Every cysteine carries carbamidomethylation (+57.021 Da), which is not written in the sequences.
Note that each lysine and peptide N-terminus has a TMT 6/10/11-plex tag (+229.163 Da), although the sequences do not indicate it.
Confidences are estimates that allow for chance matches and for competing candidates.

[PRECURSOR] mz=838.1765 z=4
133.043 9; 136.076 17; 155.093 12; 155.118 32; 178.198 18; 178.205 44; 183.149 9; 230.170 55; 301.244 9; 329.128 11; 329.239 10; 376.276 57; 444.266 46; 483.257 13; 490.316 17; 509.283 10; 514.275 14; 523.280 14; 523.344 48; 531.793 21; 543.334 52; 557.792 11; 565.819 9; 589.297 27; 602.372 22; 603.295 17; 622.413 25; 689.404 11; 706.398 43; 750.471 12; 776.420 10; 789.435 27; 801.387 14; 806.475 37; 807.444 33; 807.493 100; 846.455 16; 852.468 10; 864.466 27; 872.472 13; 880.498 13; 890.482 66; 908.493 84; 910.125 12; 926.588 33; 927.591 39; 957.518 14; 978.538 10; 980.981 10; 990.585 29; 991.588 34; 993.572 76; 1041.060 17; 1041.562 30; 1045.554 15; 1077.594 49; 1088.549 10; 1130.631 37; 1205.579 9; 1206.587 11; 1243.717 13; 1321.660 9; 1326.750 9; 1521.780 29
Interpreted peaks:
- 133.043: imm(C(cam))
- 136.076: imm(Y)
- 230.170: tag ion
- 301.244: a1
- 329.128: int. CPA
- 329.239: b1
- 376.276: y1
- 444.266: b2
- 514.275: b7-H2O 2+
- 523.280: b7 2+
- 523.344: y2
- 543.334: b3
- 565.819: y7 2+
- 603.295: b8 2+
- 622.413: y3
- 706.398: b4
- 750.471: y4
- 789.435: b5-H2O
- 807.444: b5
- 807.493: y5
- 880.498: a6
- 890.482: b6-H2O
- 908.493: b6
- 993.572: y6
- 1045.554: b7
- 1130.631: y7
- 1205.579: b8
- 1206.587: b8 isotope
- 1243.717: y8
- 1326.750: y9-CH4SO
Match: VDVYTTHCPAGTSVQNM[Oxidation]LHWGQVFK - 0.99
Mods: oxidation on M17
Error: -0.6 ppm
Matched intensity: 57%
Backbone bonds with an ion: 16 of 24
From protein: Lysosomal acid lipase/cholesteryl ester hydrolase (Lipa, Q9Z0M5)
Residues: 275-299
Organism: Mus musculus

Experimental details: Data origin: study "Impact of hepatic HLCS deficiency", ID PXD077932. Sample origin: Mus musculus. Recorded for this sample: run type: fraction series; material: liver; genotype: Hlcs floxed; time: 24 h fasted; tmt mix: eGFP-injected control and iCre-injected Hlcs liver knockout; fraction: 10. The protein sample was treated with trypsin for digestion. The instrument was Orbitrap Fusion Lumos, and the fragmentation method was HCD.